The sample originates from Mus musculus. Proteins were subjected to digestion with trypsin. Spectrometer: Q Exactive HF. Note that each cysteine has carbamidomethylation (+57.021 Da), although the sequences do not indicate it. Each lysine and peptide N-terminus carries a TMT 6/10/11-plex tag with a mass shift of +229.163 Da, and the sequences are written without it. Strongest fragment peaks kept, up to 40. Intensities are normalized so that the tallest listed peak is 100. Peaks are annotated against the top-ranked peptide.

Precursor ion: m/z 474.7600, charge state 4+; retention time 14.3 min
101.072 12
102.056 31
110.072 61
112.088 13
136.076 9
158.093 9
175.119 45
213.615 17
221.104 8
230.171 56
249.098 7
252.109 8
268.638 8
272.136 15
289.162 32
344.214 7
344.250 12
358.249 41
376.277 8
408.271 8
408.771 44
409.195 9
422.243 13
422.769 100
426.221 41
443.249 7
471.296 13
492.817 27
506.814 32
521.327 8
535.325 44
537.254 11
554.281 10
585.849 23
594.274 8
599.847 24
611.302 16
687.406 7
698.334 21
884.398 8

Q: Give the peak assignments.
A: 175.119 is y1 | 289.162 is y2 | 426.221 is y3 | 213.615 is y3^2 | 554.281 is y4 | 611.302 is y5 | 698.334 is y6 | 884.398 is y8 | 358.249 is b2^2 | 422.769 is b3^2 | 471.296 is b4^2 | 506.814 is b5^2 | 535.325 is b6^2 | 599.847 is b7^2 | 158.093 is y1-NH3 | 272.136 is y2-NH3 | 409.195 is y3-NH3 | 537.254 is y4-NH3 | 594.274 is y5-NH3 | 252.109 is int(HN) | 101.072 is Imm-Q | 102.056 is Imm-E | 110.072 is Imm-H | 112.088 is Imm-R-NH3 | 230.171 is whole tag

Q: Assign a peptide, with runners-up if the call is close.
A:
1. QKEPAGESGQHNR - 99%

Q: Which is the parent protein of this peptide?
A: Rho GTPase-activating protein 24 (Arhgap24, Q8C4V1), residues 515 to 527.